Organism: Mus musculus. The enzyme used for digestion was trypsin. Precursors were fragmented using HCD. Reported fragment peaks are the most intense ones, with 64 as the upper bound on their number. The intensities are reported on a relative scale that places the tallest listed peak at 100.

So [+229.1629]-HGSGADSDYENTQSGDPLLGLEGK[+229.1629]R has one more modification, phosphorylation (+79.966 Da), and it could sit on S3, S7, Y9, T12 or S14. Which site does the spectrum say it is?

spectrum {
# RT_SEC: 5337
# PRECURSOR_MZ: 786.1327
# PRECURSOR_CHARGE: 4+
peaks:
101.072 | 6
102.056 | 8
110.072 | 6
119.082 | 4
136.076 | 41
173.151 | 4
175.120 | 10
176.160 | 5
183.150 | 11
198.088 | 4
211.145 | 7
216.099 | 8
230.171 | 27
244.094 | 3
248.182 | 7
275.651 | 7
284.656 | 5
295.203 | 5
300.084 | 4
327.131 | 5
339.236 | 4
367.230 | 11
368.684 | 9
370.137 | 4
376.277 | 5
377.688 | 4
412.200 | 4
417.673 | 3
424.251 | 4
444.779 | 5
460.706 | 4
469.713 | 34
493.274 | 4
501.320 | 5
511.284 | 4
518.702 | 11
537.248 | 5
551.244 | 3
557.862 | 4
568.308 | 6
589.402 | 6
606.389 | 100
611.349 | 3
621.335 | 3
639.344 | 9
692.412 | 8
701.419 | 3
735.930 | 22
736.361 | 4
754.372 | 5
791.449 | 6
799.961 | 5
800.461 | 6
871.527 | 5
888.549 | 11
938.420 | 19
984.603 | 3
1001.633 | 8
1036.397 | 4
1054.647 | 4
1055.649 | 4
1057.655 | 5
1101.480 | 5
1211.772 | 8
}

The modification is on S7: [+229.1629]-HGSGADS[+79.9663]DYENTQSGDPLLGLEGK[+229.1629]R. Modification at S7 explains b8^2+ at 518.702 and b8 at 1036.397; modification at Y9 does not. Ion evidence (b4^2+ at 284.656, b4 at 568.308 and b5 at 639.344) fits S7, not S3. On the basis of b8^2+ at 518.702 and b8 at 1036.397, the site that fits is S7, not T12.

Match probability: 99%
Interpreted peaks: immonium Q 101.07; immonium E 102.06; immonium H 110.07; immonium Y 136.08; y1 175.12; internal PL-28 183.15; internal NT-18 198.09; internal PL 211.15; internal NT 216.10; whole tag 230.17; internal EN 244.09; b4-18^2+ 275.65; b4^2+ 284.66; y3^2+ 295.20; a1 339.24; b1 367.23; b6-18^2+ 368.68; b6^2+ 377.69; b7-98^2+ 412.20; b2 424.25; y6^2+ 444.78; b8-98^2+ 469.71; b3-18 493.27; y7^2+ 501.32; b3 511.28; b8^2+ 518.70; b9-98^2+ 551.24; y8^2+ 557.86; b4 568.31; y3 589.40; y9^2+ 606.39; a5 611.35; b5-18 621.34; b5 639.34; y11^2+ 692.41; y4-17 701.42; y12^2+ 735.93; b6-18 736.36; b6 754.37; y13-17^2+ 791.45; y13^2+ 799.96; y13^2+ isotope 800.46; y6-17 871.53; y6 888.55; b8-98 938.42; y7-17 984.60; y7 1001.63; b8 1036.40; b9-98 1101.48; y9 1211.77